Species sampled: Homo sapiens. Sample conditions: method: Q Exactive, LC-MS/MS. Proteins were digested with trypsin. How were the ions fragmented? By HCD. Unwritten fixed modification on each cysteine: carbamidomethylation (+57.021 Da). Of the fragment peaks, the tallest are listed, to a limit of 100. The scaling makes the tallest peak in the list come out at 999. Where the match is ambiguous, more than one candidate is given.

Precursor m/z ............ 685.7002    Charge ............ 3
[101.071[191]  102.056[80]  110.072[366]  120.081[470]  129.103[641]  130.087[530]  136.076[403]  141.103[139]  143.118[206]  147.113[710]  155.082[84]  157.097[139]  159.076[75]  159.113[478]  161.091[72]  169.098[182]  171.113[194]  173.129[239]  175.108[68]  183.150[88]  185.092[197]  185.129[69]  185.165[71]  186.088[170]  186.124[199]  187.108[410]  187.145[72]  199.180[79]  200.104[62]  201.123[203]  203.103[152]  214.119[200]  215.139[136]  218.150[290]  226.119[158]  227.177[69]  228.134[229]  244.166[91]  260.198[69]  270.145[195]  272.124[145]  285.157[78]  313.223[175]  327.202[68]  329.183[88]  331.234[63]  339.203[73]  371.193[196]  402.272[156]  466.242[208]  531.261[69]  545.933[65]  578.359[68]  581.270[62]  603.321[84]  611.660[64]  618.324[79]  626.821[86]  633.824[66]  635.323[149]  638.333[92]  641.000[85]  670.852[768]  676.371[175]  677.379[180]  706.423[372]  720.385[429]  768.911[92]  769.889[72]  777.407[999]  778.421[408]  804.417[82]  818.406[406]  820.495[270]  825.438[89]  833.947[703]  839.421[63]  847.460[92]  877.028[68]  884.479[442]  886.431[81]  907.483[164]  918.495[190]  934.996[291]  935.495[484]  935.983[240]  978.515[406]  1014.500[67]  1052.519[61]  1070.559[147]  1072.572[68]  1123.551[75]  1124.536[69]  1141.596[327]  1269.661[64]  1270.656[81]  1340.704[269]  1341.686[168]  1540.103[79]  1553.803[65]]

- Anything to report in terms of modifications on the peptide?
  Negative.

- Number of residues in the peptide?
  Number of residues: 19.

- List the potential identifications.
  1. VSTTLNVAQAYYARDALAK | 0.99

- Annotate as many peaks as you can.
  - 101.071: imm Q
- 129.103: y_1-H2O
- 130.087: y_1-NH3
- 136.076: imm Y
- 143.118: internal VA-CO
- 147.113: y_1
- 159.113: a_2
- 169.098: b_2-H2O
- 171.113: internal VA
- 175.108: internal TT-CO
- 185.092: internal TT-H2O
- 185.129: internal AL
- 186.124: internal NV-CO
- 187.108: b_2
- 187.145: internal TL-CO
- 200.104: internal AQ
- 201.123: y_2-NH3
- 203.103: internal TT
- 214.119: internal NV
- 215.139: internal TL
- 218.150: y_2
- 228.134: internal LN
- 270.145: b_3-H2O
- 285.157: internal NVA
- 313.223: y_3-H2O
- 327.202: internal LNV
- 329.183: internal TLN
- 331.234: y_3
- 371.193: b_4-H2O
- 402.272: y_4
- 626.821: y_11-NH3²⁺
- 635.323: y_11²⁺
- 670.852: y_12²⁺
- 720.385: y_13²⁺
- 769.889: b_14²⁺
- 777.407: y_14²⁺
- 818.406: b_15-H2O²⁺
- 825.438: y_15-NH3²⁺
- 833.947: y_15²⁺
- 884.479: y_16²⁺
- 934.996: y_17²⁺
- 935.495: y_17²⁺ M+1
- 978.515: y_18²⁺
- 1070.559: y_9
- 1141.596: y_10
- 1269.661: y_11
- 1270.656: y_11 M+1
- 1340.704: y_12
- 1553.803: y_14

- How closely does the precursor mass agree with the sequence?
  Error in ppm: -0.4 (calculated m/z 685.7005).